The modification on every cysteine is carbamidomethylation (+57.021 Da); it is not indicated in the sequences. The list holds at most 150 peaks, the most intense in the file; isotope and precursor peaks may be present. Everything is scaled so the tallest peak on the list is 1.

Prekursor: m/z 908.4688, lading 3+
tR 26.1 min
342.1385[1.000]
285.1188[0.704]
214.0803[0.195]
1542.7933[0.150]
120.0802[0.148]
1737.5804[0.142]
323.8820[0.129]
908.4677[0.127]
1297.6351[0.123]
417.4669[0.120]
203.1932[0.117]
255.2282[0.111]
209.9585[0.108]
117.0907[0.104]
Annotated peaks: 120.08 imm. F, 214.08 b3, 285.12 b4, 342.14 b5, 908.47 p(3+)
Suggested sequence: (fo)-AGGAGIPAFYTSTGVGTVLVEEGGFPIK
Confidence: possible
Observed mass: 2722.385 Da

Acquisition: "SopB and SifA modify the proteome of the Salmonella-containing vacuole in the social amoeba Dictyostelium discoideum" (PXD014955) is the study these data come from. The study covers Dictyostelium discoideum and Salmonella enterica subsp. enterica serovar Typhimurium str. 14028S. The sample: fraction: gel slice 5. The protein sample was treated with trypsin for digestion. Spectra were recorded on Q Exactive using HCD fragmentation.